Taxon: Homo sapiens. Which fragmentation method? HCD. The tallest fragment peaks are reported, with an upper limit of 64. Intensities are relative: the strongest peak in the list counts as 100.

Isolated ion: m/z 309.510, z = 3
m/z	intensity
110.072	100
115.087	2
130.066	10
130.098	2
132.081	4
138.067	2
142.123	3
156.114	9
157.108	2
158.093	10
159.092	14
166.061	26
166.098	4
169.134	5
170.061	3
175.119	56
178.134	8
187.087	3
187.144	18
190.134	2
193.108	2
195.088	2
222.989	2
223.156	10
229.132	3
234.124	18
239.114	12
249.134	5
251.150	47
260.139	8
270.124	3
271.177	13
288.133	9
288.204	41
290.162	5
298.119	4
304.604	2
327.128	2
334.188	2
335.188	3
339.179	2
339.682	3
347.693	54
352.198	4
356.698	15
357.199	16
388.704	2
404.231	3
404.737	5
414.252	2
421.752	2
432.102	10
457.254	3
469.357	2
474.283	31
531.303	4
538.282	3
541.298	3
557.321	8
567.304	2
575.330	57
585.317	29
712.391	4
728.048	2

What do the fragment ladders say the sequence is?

Precursor m/z = 309.510, charge = 3+, neutral mass = 925.508 Da.

y ladder from the C-terminus, baseline water + proton = 19.018:
y1 175.119: +156.101 = R
y2 288.204: +113.085 = L/I
y3 474.283: +186.079 = W
y4 575.330: +101.047 = T
y5 712.391: +137.061 = H
Step from the final y ion to the whole peptide (MH+): 214.12 = a mass that would fit L/I + T

What the steps support is <214.12>HTWLR; they leave the rest open. I and L are not distinguished.

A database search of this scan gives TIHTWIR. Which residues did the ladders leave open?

- TI: calculated 214.132, observed 214.12
Peptide mass: 925.513 Da (calculated).

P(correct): 0.90
Annotated peaks: y(1) = 175.119 | y(2) = 288.204 | y(3) = 474.283 | y(4) = 575.330 | y(5) = 712.391 | y(5)++ = 356.698 | b(3) = 352.198 | y(1)-H2O = 157.108 | y(1)-NH3 = 158.093 | y(2)-NH3 = 271.177 | y(3)-NH3 = 457.254 | y(3)-NH3++ = 229.132 | y(4)-H2O = 557.321 | y(5)-H2O++ = 347.693 | y(6)-H2O++ = 404.231 | b(3)-H2O = 334.188 | a(2) = 187.144 | internal IH-CO = 223.156 | internal HT = 239.114 | internal IH = 251.150 | internal TW-CO = 260.139 | internal TW-H2O = 270.124 | internal TW = 288.133 | internal IHTW = 538.282 | immonium H = 110.072 | immonium W = 159.092